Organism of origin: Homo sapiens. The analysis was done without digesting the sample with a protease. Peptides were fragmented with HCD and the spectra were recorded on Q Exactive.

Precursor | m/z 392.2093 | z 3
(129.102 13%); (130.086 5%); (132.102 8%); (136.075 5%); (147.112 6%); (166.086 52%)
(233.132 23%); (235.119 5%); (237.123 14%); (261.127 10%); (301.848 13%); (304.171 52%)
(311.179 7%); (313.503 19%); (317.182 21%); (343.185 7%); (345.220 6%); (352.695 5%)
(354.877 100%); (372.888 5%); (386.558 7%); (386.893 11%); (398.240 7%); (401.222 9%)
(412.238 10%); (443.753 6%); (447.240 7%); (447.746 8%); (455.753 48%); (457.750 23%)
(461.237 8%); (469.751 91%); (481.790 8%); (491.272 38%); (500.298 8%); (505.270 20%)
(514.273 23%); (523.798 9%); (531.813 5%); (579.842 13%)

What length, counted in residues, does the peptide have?
A total of 9 residues.

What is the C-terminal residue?
Phenylalanine, written F.

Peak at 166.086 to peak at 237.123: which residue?
The gap comes to 71.037. The residue that fits is alanine (A), residue mass 71.037.

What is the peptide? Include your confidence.
DRYLRPHAF (99%)

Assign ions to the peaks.
136.08,immonium Y
166.09,y1
237.12,y2
352.70,b5++
401.22,b6++
461.24,b7-NH3++
469.75,b7++
505.27,b8++

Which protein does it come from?
Nuclear factor of activated T-cells, cytoplasmic 3 (NFATC3, Q12968), residues 487 to 495.

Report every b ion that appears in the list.
b5, b6, b7 and b8.

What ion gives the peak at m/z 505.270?
m/z 505.270 is assigned as b8++, that is, the first 8 residues (DRYLRPHA), charge 2+.

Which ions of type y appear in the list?
y1 and y2.